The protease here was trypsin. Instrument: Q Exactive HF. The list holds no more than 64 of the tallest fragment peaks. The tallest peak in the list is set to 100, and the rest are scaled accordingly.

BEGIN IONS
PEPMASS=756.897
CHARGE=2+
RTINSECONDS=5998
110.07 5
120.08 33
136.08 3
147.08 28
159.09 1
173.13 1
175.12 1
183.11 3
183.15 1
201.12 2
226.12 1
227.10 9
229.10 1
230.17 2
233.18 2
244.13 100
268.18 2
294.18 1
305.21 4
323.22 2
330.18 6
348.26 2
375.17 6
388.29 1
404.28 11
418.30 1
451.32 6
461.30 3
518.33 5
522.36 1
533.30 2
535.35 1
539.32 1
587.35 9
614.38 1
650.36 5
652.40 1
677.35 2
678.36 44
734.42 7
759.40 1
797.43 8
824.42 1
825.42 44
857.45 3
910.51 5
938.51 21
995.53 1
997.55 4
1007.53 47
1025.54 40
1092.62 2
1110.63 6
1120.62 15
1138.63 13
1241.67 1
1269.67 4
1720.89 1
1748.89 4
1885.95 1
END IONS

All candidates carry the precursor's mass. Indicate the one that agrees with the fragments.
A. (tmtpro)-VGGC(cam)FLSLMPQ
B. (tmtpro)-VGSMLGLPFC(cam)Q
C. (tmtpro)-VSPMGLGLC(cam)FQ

It is A, (tmtpro)-VGGC(cam)FLSLMPQ. The matched b and y ions number 12 for A, 3 for B and 2 for C.

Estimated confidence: firm, 99%
Ions assigned: 120.08 [immonium F]; 147.08 [y1]; 173.13 [int. LS-CO]; 183.11 [int. LS-H2O]; 201.12 [int. LS]; 226.12 [y2-H2O]; 227.10 [y2-NH3]; 229.10 [int. MP]; 244.13 [y2]; 305.21 [cleaved tag]; 375.17 [y3]; 404.28 [b1]; 461.30 [b2]; 518.33 [b3]; 650.36 [a4]; 678.36 [b4]; 797.43 [a5]; 825.42 [b5]; 910.51 [a6]; 938.51 [b6]; 997.55 [a7]; 1007.53 [b7-H2O]; 1025.54 [b7]; 1110.63 [a8]; 1120.62 [b8-H2O]; 1138.63 [b8]; 1241.67 [a9]; 1269.67 [b9]